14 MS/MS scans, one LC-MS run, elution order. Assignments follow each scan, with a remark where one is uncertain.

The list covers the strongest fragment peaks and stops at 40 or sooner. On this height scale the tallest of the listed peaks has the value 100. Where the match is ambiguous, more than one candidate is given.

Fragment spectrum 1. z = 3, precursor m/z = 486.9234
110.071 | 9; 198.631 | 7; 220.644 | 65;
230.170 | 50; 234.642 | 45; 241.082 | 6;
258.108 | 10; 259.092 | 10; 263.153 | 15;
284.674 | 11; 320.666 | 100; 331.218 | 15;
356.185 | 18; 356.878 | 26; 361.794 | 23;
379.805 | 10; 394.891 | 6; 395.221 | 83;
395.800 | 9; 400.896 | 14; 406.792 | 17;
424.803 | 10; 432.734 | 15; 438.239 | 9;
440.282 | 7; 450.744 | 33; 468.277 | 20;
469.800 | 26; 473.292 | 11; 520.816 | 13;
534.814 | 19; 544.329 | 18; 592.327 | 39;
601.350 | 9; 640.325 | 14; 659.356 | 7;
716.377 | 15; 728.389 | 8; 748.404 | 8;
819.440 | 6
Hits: {"[+229.1629]-THGDAK[+229.1629]DQE": "99%"}
PTMs: a TMT 6/10/11-plex tag on the N-terminus and a TMT 6/10/11-plex tag on K6 | Precursor mass error: -2.2 ppm | Bond coverage: 7 of 8 | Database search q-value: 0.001 | Measured neutral mass: 1457.748 Da
Ion assignments: b4++ at 320.666 | whole tag at 230.170 | b2++ at 234.642 | b7++ at 592.327 | b2 at 468.277 | b6++ at 534.814 | DAK[+229.1629] internal at 544.329 | b5++ at 356.185 | b1 at 331.218 | b3++ at 263.153 | b4 at 640.325 | K[+229.1629]D internal at 473.292 | y2-NH3 at 259.092 | y2-H2O at 258.108 | imm(H) at 110.071 | K[+229.1629]DQ internal at 601.350 | y4 at 748.404 | DAK[+229.1629]D internal at 659.356 | a2 at 440.282 | y5 at 819.440

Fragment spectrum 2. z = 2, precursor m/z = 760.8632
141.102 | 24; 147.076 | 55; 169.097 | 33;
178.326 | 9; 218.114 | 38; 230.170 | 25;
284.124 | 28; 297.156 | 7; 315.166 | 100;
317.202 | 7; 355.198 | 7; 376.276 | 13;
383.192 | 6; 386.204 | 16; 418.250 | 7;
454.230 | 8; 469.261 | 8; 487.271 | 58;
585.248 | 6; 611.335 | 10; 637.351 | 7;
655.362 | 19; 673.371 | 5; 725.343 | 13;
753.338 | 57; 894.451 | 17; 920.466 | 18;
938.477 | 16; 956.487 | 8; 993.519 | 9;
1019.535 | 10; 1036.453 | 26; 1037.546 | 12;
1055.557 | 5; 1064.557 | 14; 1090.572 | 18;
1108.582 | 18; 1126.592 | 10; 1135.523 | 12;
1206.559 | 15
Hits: {"[+229.1629]-STS[+79.9663]PAPADVAPAQ": "99%"}
PTMs: a TMT 6/10/11-plex tag on the N-terminus and phosphorylation on S3 | Precursor mass error: -0.3 ppm | Bond coverage: 9 of 12 | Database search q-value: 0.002 | Measured neutral mass: 1519.712 Da
Ion assignments: y3 at 315.166 | b3-H3PO4 at 487.271 | b5 at 753.338 | y1 at 147.076 | y2 at 218.114 | PA internal at 169.097 | PAD internal at 284.124 | b8 at 1036.453 | whole tag at 230.170 | PA-CO internal at 141.102 | b5-H3PO4 at 655.362 | b10-H3PO4 at 1108.582 | y4 at 386.204 | b8-H3PO4 at 938.477 | b10 at 1206.559 | a5 at 725.343 | b9 at 1135.523 | b9-H3PO4 at 1037.546 | PADVA internal at 454.230 | y3-H2O at 297.156 | b1 at 317.202 | b2 at 418.250 | PADV internal at 383.192 | b3 at 585.248

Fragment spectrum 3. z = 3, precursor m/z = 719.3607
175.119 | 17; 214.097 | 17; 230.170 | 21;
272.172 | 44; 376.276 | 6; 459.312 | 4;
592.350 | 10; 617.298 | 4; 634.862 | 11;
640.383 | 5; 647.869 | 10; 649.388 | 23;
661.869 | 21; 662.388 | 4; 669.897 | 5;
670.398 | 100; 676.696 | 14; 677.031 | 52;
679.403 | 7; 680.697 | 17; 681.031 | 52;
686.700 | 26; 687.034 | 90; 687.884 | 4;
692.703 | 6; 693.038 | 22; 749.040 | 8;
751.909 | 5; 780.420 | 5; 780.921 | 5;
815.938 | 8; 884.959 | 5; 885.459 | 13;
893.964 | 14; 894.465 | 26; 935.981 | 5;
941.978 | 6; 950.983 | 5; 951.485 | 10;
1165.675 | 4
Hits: {"[+229.1629]-EEELK[+229.1629]QGTQGASS[+79.9663]PR with an M+1 precursor": "20%", "[+229.1629]-ILC[+45.9877]NK[+229.1629]C[+45.9877]ATREDSPR": "10%", "something else": "70%"}
Measured neutral mass: 2155.060 Da (M+1 peak)
Ion assignments (top candidate): y2 at 272.172 | whole tag at 230.170 | y1 at 175.119 | b3 at 617.298

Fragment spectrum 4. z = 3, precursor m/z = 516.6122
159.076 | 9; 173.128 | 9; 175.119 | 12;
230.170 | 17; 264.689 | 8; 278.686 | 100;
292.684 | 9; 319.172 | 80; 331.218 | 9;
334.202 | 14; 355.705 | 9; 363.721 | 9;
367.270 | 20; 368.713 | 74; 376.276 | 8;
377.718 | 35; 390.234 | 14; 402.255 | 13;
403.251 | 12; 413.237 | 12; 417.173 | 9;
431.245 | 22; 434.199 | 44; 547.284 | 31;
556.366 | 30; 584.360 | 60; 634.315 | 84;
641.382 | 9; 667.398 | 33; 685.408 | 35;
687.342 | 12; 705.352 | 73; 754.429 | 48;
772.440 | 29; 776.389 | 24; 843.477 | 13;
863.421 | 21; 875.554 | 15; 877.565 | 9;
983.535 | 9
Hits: {"[+229.1629]-TAS[-18.0106]LTSAASIDGSR": "85%", "something else": "15%"}
PTMs: a TMT 6/10/11-plex tag on the N-terminus and dehydration on S3 | Precursor mass error: -0.4 ppm | Bond coverage: 11 of 13 | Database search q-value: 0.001 | Measured neutral mass: 1546.815 Da
Ion assignments: y6 at 634.315 | y3 at 319.172 | y7 at 705.352 | b4 at 584.360 | b6-H2O at 754.429 | y4 at 434.199 | b5 at 685.408 | b5-H2O at 667.398 | y5 at 547.284 | a4 at 556.366 | b6 at 772.440 | y8 at 776.389 | y9 at 863.421 | whole tag at 230.170 | b2 at 402.255 | b7 at 843.477 | y7-H2O at 687.342 | y1 at 175.119 | b9-H2O at 983.535 | SA internal at 159.076 | y4-NH3 at 417.173 | b1 at 331.218

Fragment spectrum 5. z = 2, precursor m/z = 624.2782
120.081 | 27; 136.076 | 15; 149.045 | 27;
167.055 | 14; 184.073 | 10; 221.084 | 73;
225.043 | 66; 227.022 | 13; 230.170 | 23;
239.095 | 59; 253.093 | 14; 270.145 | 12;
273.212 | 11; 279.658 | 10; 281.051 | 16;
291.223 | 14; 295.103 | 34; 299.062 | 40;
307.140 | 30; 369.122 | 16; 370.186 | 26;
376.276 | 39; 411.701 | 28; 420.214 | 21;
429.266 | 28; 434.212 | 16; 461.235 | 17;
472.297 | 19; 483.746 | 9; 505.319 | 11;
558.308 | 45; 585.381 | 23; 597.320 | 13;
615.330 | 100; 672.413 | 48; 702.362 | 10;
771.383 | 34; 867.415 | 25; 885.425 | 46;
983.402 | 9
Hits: {"[+229.1629]-AGAEGSS[+79.9663]NVF": "98%"}
PTMs: a TMT 6/10/11-plex tag on the N-terminus and phosphorylation on S7 | Precursor mass error: -1.2 ppm | Bond coverage: 5 of 9 | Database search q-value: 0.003 | Measured neutral mass: 1246.542 Da
Ion assignments: b5 at 615.330 | b8-H3PO4 at 885.425 | b4 at 558.308 | b7-H3PO4 at 771.383 | b3 at 429.266 | imm(F) at 120.081 | whole tag at 230.170 | b5-H2O at 597.320 | a1 at 273.212 | b6 at 702.362 | b8 at 983.402

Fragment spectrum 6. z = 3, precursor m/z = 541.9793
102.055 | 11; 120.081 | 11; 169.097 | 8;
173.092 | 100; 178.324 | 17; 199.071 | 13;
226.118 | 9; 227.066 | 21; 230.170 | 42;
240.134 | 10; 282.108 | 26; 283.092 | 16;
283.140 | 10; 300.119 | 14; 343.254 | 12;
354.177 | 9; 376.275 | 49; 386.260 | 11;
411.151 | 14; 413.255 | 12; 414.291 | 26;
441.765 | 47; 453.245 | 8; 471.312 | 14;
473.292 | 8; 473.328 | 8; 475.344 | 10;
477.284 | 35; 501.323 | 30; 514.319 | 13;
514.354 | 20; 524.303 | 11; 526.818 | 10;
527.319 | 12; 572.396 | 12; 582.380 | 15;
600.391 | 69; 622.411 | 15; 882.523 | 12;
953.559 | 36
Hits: {"[+229.1629]-LASVPAGGAVAVSAAPG": "90%"}
PTMs: a TMT 6/10/11-plex tag on the N-terminus | Precursor mass error: -2.1 ppm | Bond coverage: 7 of 16 | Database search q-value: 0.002 | Measured neutral mass: 1622.916 Da
Ion assignments: y2 at 173.092 | b4 at 600.391 | whole tag at 230.170 | b9 at 953.559 | b3 at 501.323 | b2 at 414.291 | b4-H2O at 582.380 | b8 at 882.523 | a4 at 572.396 | b1 at 343.254 | PAGG internal at 283.140 | AAP internal at 240.134 | PAGGA internal at 354.177 | y3-H2O at 226.118 | PAGGAV internal at 453.245 | a3 at 473.328

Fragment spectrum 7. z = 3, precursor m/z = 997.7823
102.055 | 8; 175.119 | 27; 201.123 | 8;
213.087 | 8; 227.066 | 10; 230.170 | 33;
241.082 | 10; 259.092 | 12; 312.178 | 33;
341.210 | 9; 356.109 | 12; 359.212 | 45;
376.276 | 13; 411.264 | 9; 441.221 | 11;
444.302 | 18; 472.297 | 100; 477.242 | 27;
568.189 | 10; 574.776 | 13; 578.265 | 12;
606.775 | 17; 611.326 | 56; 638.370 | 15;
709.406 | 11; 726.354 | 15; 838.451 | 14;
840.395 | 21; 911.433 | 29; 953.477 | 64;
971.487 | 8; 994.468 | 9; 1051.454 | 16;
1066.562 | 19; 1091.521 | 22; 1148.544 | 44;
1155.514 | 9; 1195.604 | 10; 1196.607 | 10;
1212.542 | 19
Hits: {"[+229.1629]-Q[+0.9840]IPSAEDLET[+79.9663]DGGGVGPM[+15.9949]ANDGLEHR": "90%"}
PTMs: a TMT 6/10/11-plex tag on the N-terminus, deamidation on Q1, phosphorylation on T10 and oxidation on M18 | Precursor mass error: +2.8 ppm | Bond coverage: 12 of 25 | Measured neutral mass: 2990.325 Da
Ion assignments: b2 at 472.297 | b7-H2O at 953.477 | y5 at 611.326 | b1 at 359.212 | y11-CH4SO at 1148.544 | y2 at 312.178 | whole tag at 230.170 | y8 at 911.433 | y1 at 175.119 | y10-CH4SO at 1091.521 | y7 at 840.395 | b8-H2O at 1066.562 | y11 at 1212.542 | a2 at 444.302 | y11++ at 606.775 | y6 at 726.354 | b4-H2O at 638.370 | b6-H2O at 838.451 | y11-CH4SO++ at 574.776 | y10++ at 578.265 | y3 at 441.221 | b5-H2O at 709.406 | b9-H2O 13C at 1196.607 | b9-H2O at 1195.604 | y9-CH4SO at 994.468 | y10 at 1155.514 | b7 at 971.487 | imm(E) at 102.055

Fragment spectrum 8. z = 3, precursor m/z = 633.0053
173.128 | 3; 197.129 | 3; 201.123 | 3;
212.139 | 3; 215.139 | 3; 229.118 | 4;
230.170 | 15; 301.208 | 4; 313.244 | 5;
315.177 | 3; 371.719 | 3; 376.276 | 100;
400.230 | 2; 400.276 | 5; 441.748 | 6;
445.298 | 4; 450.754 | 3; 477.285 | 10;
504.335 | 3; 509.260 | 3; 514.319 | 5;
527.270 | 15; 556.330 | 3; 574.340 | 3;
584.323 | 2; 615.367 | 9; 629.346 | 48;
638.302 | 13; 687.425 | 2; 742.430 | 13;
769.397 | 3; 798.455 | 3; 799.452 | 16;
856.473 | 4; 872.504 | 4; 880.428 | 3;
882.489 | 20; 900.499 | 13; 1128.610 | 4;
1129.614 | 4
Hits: {"[+229.1629]-AVNDLGTVEIEC[+47.9847]K[+229.1629]": "90%"}
PTMs: a TMT 6/10/11-plex tag on the N-terminus, trioxidation on C12 and a TMT 6/10/11-plex tag on K13 | Precursor mass error: +1.3 ppm | Bond coverage: 10 of 12 | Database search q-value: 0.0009 | Measured neutral mass: 1895.994 Da
Ion assignments: y1 at 376.276 | b4 at 629.346 | b7-H2O at 882.489 | b6 at 799.452 | whole tag at 230.170 | y2 at 527.270 | b5 at 742.430 | b7 at 900.499 | y3-H2O at 638.302 | b2 at 400.276 | b3 at 514.319 | b9 13C at 1129.614 | DL internal at 229.118 | b9 at 1128.610 | b1 at 301.208 | a7 at 872.504 | y2-H2O at 509.260 | TV internal at 201.123 | y4 at 769.397 | y5-H2O at 880.428 | TV-CO internal at 173.128

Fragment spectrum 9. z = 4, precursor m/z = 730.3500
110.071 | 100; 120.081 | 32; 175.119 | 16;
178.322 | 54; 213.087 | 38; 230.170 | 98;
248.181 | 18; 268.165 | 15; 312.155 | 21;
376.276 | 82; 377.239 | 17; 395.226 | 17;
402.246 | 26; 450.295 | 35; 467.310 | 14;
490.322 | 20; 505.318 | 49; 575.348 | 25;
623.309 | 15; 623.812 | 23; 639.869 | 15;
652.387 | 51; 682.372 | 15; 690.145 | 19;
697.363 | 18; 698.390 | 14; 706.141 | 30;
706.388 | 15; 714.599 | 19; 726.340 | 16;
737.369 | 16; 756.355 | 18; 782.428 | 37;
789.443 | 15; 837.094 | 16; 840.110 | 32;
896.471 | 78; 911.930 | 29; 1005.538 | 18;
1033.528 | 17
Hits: {"[+229.1629]-FIYENHPDVFSDSSM[+15.9949]DHFQ[+0.9840]K[+229.1629]": "99%"}
PTMs: a TMT 6/10/11-plex tag on the N-terminus, oxidation on M15, deamidation on Q19 and a TMT 6/10/11-plex tag on K20 | Precursor mass error: +2.5 ppm | Bond coverage: 10 of 19 | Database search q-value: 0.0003 | Measured neutral mass: 2917.371 Da
Ion assignments: imm(H) at 110.071 | whole tag at 230.170 | y1 at 376.276 | b5 at 896.471 | y3 at 652.387 | y2 at 505.318 | PD internal at 213.087 | b4 at 782.428 | imm(F) at 120.081 | PDV internal at 312.155 | b2 at 490.322 | a6 at 1005.538 | b6 at 1033.528 | b1 at 377.239 | y4++ at 395.226 | b10-H2O++ at 737.369 | y4 at 789.443 | b8++ at 623.309

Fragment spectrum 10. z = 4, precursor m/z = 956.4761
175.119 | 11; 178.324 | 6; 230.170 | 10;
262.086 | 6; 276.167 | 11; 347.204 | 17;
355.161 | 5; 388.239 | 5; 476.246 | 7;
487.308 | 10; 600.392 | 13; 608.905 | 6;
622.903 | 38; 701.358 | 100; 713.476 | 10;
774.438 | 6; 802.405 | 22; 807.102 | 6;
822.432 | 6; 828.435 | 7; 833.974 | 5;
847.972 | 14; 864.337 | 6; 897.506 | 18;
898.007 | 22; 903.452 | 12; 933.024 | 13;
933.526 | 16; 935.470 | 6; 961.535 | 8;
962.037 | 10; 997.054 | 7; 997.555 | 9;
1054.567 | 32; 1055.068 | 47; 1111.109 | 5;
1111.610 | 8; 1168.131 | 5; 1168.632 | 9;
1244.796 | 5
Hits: {"[+229.1629]-SAVLISSK[+229.1629]PGC[+45.9877]FVAGADINM[+15.9949]LSSC[+45.9877]TTPQEATR with an M+2 precursor": "85%", "[+229.1629]-SAVLISSK[+229.1629]PGC[+45.9877]FVAGADIN[+0.9840]M[+15.9949]LSSC[+45.9877]TTPQEATR with an M+1 precursor": "10%"}
Deamidation and a 13C precursor both add about 1 Da.
PTMs: a TMT 6/10/11-plex tag on the N-terminus, a TMT 6/10/11-plex tag on K8, methylthio (MMTS) blocking on C11, oxidation on M20 and methylthio (MMTS) blocking on C24 | Bond coverage: 21 of 31 | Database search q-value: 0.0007 | Measured neutral mass: 3821.875 Da (M+2 peak)
Ion assignments (top candidate): y6 at 701.358 | b17++ 13C at 1055.068 | b8++ at 622.903 | b17++ at 1054.567 | b13++ 13C at 898.007 | y7 at 802.405 | b13++ at 897.506 | y3 at 347.204 | b14++ 13C at 933.526 | b12++ at 847.972 | b4 at 600.392 | b14++ at 933.024 | y8 at 903.452 | y1 at 175.119 | y2 at 276.167 | b15++ 13C at 962.037 | whole tag at 230.170 | b3 at 487.308 | b5 at 713.476 | b19++ 13C at 1168.632 | b16++ 13C at 997.555 | b18++ 13C at 1111.610 | b15++ at 961.535 | y4 at 476.246 | b16++ at 997.054 | b11++ at 774.438 | NM[+15.9949] internal at 262.086 | b18++ at 1111.109 | b8 at 1244.796 | b19++ at 1168.131 | PQE internal at 355.161 | b2 at 388.239

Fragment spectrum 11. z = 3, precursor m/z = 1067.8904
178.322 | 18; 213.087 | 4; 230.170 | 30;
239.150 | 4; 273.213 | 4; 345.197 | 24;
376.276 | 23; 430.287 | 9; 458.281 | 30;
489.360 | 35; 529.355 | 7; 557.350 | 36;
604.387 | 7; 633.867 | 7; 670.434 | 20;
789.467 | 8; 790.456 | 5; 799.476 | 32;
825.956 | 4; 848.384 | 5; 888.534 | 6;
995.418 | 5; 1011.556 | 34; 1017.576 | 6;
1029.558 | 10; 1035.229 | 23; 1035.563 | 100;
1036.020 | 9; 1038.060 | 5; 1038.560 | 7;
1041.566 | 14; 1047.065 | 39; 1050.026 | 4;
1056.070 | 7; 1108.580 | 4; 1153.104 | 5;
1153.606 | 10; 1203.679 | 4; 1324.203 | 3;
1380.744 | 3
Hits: {"[+229.1629]-DLVIEPDVRPAFSS[+79.9663]YSVQ[+0.9840]VGQDLK[+229.1629]": "90%"}
PTMs: a TMT 6/10/11-plex tag on the N-terminus, phosphorylation on S14, deamidation on Q18 and a TMT 6/10/11-plex tag on K24 | Precursor mass error: +2.5 ppm | Bond coverage: 14 of 23 | Measured neutral mass: 3200.649 Da
Ion assignments: y17-H3PO4++ at 1047.065 | b3 at 557.350 | y2 at 489.360 | b7 at 1011.556 | b5 at 799.476 | b2 at 458.281 | whole tag at 230.170 | b1 at 345.197 | y1 at 376.276 | parent-H3PO4+++ at 1035.229 | b4 at 670.434 | y19-H3PO4++ 13C at 1153.606 | a2 at 430.287 | y5 at 789.467 | y3 at 604.387 | a3 at 529.355 | b9++ at 633.867 | y7 at 1017.576 | y6 at 888.534 | y19-H3PO4++ at 1153.104 | PD internal at 213.087 | b18-H3PO4++ at 1108.580 | b13-H2O++ at 825.956 | y9 at 1203.679

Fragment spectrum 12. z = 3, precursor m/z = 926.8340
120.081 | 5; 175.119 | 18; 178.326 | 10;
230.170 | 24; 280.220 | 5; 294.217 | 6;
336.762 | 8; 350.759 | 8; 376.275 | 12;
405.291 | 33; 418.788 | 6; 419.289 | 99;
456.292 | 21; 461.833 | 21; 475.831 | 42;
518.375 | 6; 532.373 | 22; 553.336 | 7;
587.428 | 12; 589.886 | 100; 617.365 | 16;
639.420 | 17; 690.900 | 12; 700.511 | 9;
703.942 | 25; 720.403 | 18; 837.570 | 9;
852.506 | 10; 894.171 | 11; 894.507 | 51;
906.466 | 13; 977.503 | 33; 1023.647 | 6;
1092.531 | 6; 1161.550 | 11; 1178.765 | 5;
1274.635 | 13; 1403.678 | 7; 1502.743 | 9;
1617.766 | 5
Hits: {"[+229.1629]-K[+229.1629]LHIIDVQ[+0.9840]LSDAGEYTC[+45.9877]VLR": "85%", "something else": "15%"}
PTMs: a TMT 6/10/11-plex tag on the N-terminus, a TMT 6/10/11-plex tag on K1, deamidation on Q8 and methylthio (MMTS) blocking on C17 | Precursor mass error: -2.2 ppm | Bond coverage: 9 of 19 | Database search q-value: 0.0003 | Measured neutral mass: 2777.480 Da
Ion assignments: b6++ at 589.886 | b3++ at 419.289 | b4++ at 475.831 | b8++ at 703.942 | whole tag at 230.170 | b5++ at 532.373 | y1 at 175.119 | b7++ at 639.420 | b1 at 587.428 | b11-H2O++ at 852.506 | b2 at 700.511 | b3 at 837.570 | b2++ at 350.759 | b1++ at 294.217 | b6 at 1178.765

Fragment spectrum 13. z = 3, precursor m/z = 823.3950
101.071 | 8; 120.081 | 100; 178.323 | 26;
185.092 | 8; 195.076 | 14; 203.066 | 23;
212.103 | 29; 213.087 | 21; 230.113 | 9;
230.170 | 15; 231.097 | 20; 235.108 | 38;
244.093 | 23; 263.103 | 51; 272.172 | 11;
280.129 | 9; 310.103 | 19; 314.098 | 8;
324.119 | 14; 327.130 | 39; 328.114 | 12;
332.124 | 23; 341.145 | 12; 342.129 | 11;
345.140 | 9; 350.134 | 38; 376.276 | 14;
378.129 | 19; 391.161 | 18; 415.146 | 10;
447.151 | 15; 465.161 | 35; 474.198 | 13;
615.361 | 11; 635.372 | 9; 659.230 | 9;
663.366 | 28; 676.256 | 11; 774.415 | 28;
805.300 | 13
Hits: {"[+229.1629]-TFGGAPGFSLGS[+79.9663]PLSS[+79.9663]PVFPR with an M+1 precursor": "10%", "[+229.1629]-TFGGAPGFS[+79.9663]LGSPLSS[+79.9663]PVFPR with an M+1 precursor": "10%", "[+229.1629]-TFGGAPGFS[+79.9663]LGS[+79.9663]PLSSPVFPR with an M+1 precursor": "5%", "something else": "75%"}
Too few site-determining ions to place the modification firmly.
Measured neutral mass: 2467.163 Da (M+1 peak)
Ion assignments (top candidate): imm(F) at 120.081 | b5 at 663.366 | whole tag at 230.170 | y2 at 272.172 | y5 at 615.361 | a5 at 635.372

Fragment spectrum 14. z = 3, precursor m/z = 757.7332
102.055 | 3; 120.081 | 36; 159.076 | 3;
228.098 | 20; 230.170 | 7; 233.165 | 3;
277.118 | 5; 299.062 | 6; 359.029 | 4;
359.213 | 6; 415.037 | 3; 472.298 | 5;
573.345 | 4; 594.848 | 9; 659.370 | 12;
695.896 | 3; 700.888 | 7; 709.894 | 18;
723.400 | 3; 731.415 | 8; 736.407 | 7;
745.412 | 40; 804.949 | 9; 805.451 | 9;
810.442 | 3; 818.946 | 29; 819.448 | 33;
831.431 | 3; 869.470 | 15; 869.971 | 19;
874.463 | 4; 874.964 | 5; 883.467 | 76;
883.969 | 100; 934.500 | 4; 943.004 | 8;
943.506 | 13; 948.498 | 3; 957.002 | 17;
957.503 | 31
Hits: {"[+229.1629]-ELTEEK[+229.1629]ETAFEFLSS[-18.0106]A": "45%", "[+229.1629]-ELTEEK[+229.1629]ETAFEFLS[-18.0106]SA": "40%", "something else": "15%"}
Too few site-determining ions to place the modification firmly.
Measured neutral mass: 2270.178 Da
Ion assignments (top candidate): b11++ 13C at 883.969 | b11++ at 883.467 | b9++ at 745.412 | imm(F) at 120.081 | b10++ 13C at 819.448 | b12++ 13C at 957.503 | b10++ at 818.946 | y3-H2O at 228.098 | b8++ at 709.894 | b12++ at 957.002 | b7++ at 659.370 | b6++ at 594.848 | whole tag at 230.170 | b8-H2O++ at 700.888 | b9-H2O++ at 736.407 | b1 at 359.213 | b11-H2O++ 13C at 874.964 | FE internal at 277.118 | b2 at 472.298 | b11-H2O++ at 874.463 | b3 at 573.345 | imm(E) at 102.055 | b5 at 831.431 | y2 at 159.076

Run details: Taxonomy: Mus musculus. Tissue proteins extracted, trypsin digested, TMT 10-plex labeled and pooled; acetyl-lysine immunoaffinity enrichment, then TiO2 phosphopeptide enrichment of flow-through; 2D nanoLC-MS/MS on Dionex UltiMate 3000 with Orbitrap Fusion Lumos, MS2 quantification. Conditions of this sample: strain: C57BL/6J; material: quadriceps muscle; extract: TiO2 phosphopeptide enrichment (acetyl-lysine flow-through); sex: male; mixed groups: young, aged, aged + Corylin, pooled reference. Protease used: trypsin. Instrument for these spectra: Orbitrap Fusion Lumos.